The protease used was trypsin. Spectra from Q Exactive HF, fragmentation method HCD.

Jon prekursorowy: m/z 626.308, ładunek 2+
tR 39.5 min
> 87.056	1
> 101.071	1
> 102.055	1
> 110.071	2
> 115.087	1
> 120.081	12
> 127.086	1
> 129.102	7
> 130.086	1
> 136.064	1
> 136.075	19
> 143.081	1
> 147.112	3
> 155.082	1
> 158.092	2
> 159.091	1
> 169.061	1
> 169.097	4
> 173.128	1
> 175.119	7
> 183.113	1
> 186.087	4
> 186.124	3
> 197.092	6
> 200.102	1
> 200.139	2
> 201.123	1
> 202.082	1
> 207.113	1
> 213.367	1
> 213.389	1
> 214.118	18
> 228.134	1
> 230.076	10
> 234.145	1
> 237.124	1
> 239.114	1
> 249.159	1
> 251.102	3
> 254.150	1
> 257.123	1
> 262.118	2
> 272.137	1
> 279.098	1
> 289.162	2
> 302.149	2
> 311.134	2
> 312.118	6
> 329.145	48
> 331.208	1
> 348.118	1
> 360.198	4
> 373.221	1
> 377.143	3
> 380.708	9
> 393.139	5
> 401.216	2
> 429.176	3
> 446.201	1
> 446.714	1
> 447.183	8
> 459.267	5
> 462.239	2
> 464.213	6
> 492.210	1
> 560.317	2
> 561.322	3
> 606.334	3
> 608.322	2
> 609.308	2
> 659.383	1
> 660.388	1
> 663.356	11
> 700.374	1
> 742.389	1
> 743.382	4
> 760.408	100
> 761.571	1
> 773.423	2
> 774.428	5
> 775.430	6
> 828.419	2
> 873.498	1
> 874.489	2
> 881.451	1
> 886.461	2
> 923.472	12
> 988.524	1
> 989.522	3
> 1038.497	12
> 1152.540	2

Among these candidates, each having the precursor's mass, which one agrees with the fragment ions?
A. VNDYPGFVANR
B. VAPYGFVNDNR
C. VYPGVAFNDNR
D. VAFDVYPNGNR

The answer is A, VNDYPGFVANR. How many b and y ions match? 15 for A, 3 for B, 5 for C and 3 for D.

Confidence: 99%
Peaks accounted for:
m/z 760.408: y7
m/z 329.145: b3
m/z 136.075: imm. Y
m/z 214.118: b2
m/z 120.081: imm. F
m/z 923.472: y8
m/z 1038.497: y9
m/z 663.356: y6
m/z 230.076: int(ND)
m/z 380.708: y7^2
m/z 175.119: y1
m/z 197.092: b2-NH3
m/z 464.213: a4
m/z 312.118: b3-NH3
m/z 393.139: int(NDY)
m/z 459.267: y4
m/z 360.198: y3
m/z 743.382: y7-NH3
m/z 186.087: int(AN)
m/z 251.102: int(DY-CO)
m/z 606.334: y5
m/z 186.124: a2
m/z 1152.540: y10
m/z 311.134: b3-H2O
m/z 302.149: int(PGF)
m/z 289.162: y2
m/z 462.239: y8^2
m/z 158.092: y1-NH3
m/z 401.216: int(PGFV)
m/z 279.098: int(DY)
m/z 155.082: int(PG)
m/z 492.210: b4
m/z 272.137: y2-NH3
m/z 87.056: imm. N
m/z 202.082: int(ND-CO)
m/z 127.086: int(PG-CO)